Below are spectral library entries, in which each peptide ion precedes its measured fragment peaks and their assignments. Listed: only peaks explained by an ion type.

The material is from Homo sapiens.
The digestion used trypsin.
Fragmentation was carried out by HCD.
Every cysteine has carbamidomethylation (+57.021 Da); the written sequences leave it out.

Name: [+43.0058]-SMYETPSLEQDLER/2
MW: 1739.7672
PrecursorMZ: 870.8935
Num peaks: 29
101.071 40 imm Q
136.076 270 imm Y
173.129 42 internal SL-CO
175.120 271 y1
185.092 43 internal PS
201.124 31 internal SL
234.091 187 a2
262.086 999 b2
265.118 81 internal YE-CO
287.135 30 y2-NH3
293.114 244 internal YE
304.161 78 y2
376.150 89 internal YET-H2O
394.162 92 internal YET
417.248 193 y3
425.150 172 b3
427.221 27 internal PSLE
532.275 45 y4
543.776 86 y9++
660.329 104 y5
789.375 143 y6
902.466 38 y7
989.491 103 y8
1086.546 873 y9
1187.595 278 y10
1298.635 34 y11-H2O
1299.614 40 y11-NH3
1316.639 155 y11
1479.701 178 y12
Certainty: confident, 99%

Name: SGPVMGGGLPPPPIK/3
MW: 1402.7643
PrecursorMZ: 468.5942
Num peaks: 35
129.102 54 y1-H2O
130.086 50 y1-NH3
147.112 90 y1
167.117 34 internal PP-CO
169.133 126 internal PV-CO
195.112 95 internal PP
197.128 44 internal PV
242.112 45 b3
254.149 27 internal GPV
276.180 122 y5++
303.112 43 internal MGGG
308.197 45 internal LPP
313.186 95 a4
323.170 61 b4-H2O
324.706 675 y6++
341.181 79 b4
357.249 131 y3
381.248 32 y7++
405.247 40 internal LPPP
436.289 65 y4-H2O
454.213 21 b5-H2O
454.301 631 y4
472.220 49 b5
499.232 56 internal PVMGGG
502.302 87 internal PPPPI
529.245 21 b6
551.353 652 y5
568.259 29 b7-H2O
615.290 55 a8
625.273 272 b8-H2O
643.285 174 b8
648.406 999 y6
728.370 36 a9
738.358 36 b9-H2O
756.365 48 b9
Certainty: confident, 99%

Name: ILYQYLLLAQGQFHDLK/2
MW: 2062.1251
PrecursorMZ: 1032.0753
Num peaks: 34
110.073 56 imm H
129.103 97 y1-H2O
136.076 300 imm Y
147.113 57 y1
199.181 239 a2
227.176 458 b2
229.117 60 internal DL
264.133 58 internal YQ-CO
277.155 106 internal LY
292.130 577 internal YQ
375.224 62 y3
390.239 148 b3
405.215 313 internal LYQ
455.192 116 internal YQY
503.328 90 internal YLLL
512.282 259 y4
518.299 250 b4
653.367 113 a5
659.353 113 y5
681.365 407 b5
794.453 438 b6
837.462 113 y14++
844.432 485 y7
907.526 355 b7
954.468 94 y8-H2O
955.465 236 y8-NH3
972.483 331 y8
1043.529 999 y9
1156.620 806 y10
1269.698 540 y11
1270.695 578 y11 isotope
1382.790 475 y12
1545.835 296 y13
1546.841 337 y13 isotope
Certainty: confident, 99%